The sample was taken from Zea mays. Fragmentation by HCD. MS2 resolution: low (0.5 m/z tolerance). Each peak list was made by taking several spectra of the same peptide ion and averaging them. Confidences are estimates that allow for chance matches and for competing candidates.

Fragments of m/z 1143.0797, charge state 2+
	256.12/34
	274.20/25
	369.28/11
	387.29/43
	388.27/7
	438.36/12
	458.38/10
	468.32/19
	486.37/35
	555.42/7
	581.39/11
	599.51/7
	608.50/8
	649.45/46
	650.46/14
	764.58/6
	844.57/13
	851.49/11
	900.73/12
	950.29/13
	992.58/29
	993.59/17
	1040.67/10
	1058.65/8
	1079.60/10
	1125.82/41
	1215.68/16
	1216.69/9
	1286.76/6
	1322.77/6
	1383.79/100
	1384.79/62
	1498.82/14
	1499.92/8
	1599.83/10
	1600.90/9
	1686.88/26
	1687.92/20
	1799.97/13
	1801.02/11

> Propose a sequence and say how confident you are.
SSVLVISTDPAHNLSDAFQQR (0.99)

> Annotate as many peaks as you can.
256.12: b3-H2O; 274.20: b3; 369.28: b4-H2O; 387.29: b4; 388.27: b4 iso1; 458.38: a5; 468.32: b5-H2O; 486.37: b5; 581.39: b6-H2O; 599.51: b6; 608.50: y10++; 649.45: y5; 650.46: y5 iso1; 764.58: y6; 851.49: y7; 900.73: y16++; 950.29: y17++; 1215.68: y10; 1216.69: y10 iso1; 1286.76: y11; 1383.79: y12; 1384.79: y12 iso1; 1498.82: y13; 1499.92: y13 iso1; 1599.83: y14; 1600.90: y14 iso1; 1686.88: y15; 1687.92: y15 iso1; 1799.97: y16; 1801.02: y16 iso1

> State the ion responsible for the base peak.
m/z 1383.79 = y12; the last 12 residues (PAHNLSDAFQQR), charge 1+.

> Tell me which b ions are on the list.
b3, b4, b5 and b6.

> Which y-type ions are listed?
y5, y6, y7, y10, y11, y12, y13, y14, y15, y16 and y17.